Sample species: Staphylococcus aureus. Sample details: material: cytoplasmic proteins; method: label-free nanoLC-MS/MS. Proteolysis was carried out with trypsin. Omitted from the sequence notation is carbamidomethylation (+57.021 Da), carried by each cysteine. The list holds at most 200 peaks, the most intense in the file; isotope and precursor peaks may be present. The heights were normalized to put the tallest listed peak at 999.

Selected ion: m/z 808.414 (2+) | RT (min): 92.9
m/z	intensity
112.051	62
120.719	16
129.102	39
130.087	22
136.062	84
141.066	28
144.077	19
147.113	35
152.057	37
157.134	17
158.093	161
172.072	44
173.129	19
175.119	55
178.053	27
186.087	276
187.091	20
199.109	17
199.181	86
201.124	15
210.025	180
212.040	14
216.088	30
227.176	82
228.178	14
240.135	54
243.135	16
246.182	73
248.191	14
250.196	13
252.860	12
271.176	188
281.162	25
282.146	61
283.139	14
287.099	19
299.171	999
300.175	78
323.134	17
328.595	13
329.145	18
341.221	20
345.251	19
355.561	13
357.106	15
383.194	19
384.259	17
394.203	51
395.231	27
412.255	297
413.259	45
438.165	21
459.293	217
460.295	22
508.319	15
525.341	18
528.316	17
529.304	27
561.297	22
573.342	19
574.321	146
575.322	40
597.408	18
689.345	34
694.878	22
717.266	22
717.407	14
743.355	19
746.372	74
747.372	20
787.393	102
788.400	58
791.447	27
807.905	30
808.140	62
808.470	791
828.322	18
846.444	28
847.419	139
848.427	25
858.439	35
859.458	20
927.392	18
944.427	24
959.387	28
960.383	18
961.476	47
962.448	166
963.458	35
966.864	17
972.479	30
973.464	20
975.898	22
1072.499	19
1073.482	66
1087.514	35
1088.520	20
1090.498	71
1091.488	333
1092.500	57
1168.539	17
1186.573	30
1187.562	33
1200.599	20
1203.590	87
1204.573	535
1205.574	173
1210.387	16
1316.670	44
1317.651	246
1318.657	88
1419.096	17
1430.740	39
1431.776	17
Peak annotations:
- 129.102: y(1)-H2O
- 130.087: y(1)-NH3
- 147.113: y(1)
- 158.093: a(2)
- 186.087: b(2)
- 187.091: b(2) M+1
- 199.181: internal LI-CO
- 227.176: internal LI
- 228.178: internal LI M+1
- 243.135: internal IE
- 246.182: y(2)
- 271.176: a(3)
- 281.162: b(3)-H2O
- 282.146: b(3)-NH3
- 299.171: b(3)
- 300.175: b(3) M+1
- 329.145: internal N(+0.98)NV
- 345.251: y(3)
- 384.259: a(4)
- 395.231: b(4)-NH3
- 412.255: b(4)
- 413.259: b(4) M+1
- 459.293: y(4)
- 460.295: y(4) M+1
- 508.319: b(5)-NH3
- 525.341: b(5)
- 574.321: y(5)
- 575.322: y(5) M+1
- 689.345: y(6)
- 746.372: y(7)
- 747.372: y(7) M+1
- 847.419: y(8)
- 848.427: y(8) M+1
- 944.427: y(9)-H2O
- 962.448: y(9)
- 963.458: y(9) M+1
- 1073.482: y(10)-H2O
- 1091.488: y(10)
- 1092.500: y(10) M+1
- 1186.573: y(11)-H2O
- 1204.573: y(11)
- 1205.574: y(11) M+1
- 1317.651: y(12)
- 1318.657: y(12) M+1
- 1430.740: y(13)
ID: NALIIEDTGDN(+0.98)NVVK
Assignment confidence: 0.95
Lower-ranked matches: none close
PTMs: deamidation on N11 | Molecular formula: C68H114N18O27 | Theoretical neutral mass: 1614.8101 Da | Bond coverage: 13 of 14 | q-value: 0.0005 | Protein match: Transcription elongation factor GreA (greA, P64283) | Position in protein: 74-88 | Organism: Staphylococcus aureus